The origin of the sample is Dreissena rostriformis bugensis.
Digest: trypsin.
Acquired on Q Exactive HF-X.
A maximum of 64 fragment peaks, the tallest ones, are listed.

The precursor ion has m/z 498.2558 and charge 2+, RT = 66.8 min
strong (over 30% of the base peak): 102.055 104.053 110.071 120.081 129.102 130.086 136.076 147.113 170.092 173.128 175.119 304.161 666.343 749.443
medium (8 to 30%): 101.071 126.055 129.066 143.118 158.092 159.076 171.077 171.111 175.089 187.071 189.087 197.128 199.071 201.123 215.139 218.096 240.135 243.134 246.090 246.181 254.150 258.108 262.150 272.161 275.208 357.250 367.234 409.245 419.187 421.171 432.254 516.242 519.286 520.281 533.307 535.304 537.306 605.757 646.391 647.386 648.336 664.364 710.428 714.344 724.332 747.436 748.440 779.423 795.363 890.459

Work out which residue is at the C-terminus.
That is lysine (K).

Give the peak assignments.
| m/z | ion |
|---|---|
| 101.071 | imm. Q |
| 102.055 | a1 |
| 129.102 | y1-H2O |
| 130.086 | y1-NH3 |
| 136.076 | imm. Y |
| 147.113 | y1 |
| 189.087 | a2 |
| 199.071 | b2-H2O |
| 246.181 | y2 |
| 409.245 | y3 |
| 421.171 | int. EQY |
| 520.281 | y4-NH3 |
| 537.306 | y4 |
| 648.336 | y5-H2O |
| 666.343 | y5 |
| 779.423 | y6 |

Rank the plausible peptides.
ESLEQYVK
Assignment confidence: 99%
Also possible: none in contention

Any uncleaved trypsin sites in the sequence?
No.